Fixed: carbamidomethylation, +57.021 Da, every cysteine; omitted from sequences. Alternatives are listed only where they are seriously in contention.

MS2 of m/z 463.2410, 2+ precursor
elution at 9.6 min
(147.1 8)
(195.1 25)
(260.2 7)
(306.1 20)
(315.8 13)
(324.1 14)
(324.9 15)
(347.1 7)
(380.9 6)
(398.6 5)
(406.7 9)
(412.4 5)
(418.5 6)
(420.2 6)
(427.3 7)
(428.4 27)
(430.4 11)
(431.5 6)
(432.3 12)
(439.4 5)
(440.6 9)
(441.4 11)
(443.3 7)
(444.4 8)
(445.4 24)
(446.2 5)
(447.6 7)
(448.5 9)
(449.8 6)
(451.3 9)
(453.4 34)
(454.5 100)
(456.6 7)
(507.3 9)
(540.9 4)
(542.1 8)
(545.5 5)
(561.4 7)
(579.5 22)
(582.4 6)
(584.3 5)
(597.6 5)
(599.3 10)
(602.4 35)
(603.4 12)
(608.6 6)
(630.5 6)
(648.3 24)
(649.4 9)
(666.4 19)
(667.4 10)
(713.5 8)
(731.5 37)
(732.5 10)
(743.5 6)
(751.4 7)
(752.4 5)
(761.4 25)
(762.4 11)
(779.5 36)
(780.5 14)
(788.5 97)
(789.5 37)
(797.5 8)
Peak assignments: 147.1 -> y1 | 260.2 -> y2 | 347.1 -> y3 | 545.5 -> y5 | 602.4 -> y6 | 731.5 -> y7 | 788.5 -> y8 | 195.1 -> b2 | 324.1 -> b3 | 666.4 -> b7 | 779.5 -> b8 | 584.3 -> y6-18 | 306.1 -> b3-18 | 648.3 -> b7-18 | 761.4 -> b8-18 | 751.4 -> a8 | 454.5 -> prec-18(2+) | 603.4 -> y6 isotope | 649.4 -> b7-18 isotope | 667.4 -> b7 isotope | 732.5 -> y7 isotope | 762.4 -> b8-18 isotope | 780.5 -> b8 isotope | 789.5 -> y8 isotope
Candidate: HGEGPTSLK
Chance of being right: 99%
Precursor mass error: +1.0 ppm; Intensity explained: 60%; Organism: Bacillus subtilis; Observed mass: 924.467 Da; Order not shown by the fragments: P5-T6

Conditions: The origin of the sample is Bacillus subtilis subsp. subtilis str. 168. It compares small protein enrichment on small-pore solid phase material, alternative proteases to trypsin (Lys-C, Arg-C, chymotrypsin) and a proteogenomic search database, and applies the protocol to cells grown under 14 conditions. Protease for the digest: trypsin. Precursor fragmentation: CID. Fragment masses are of low resolution, good to about 0.5 m/z.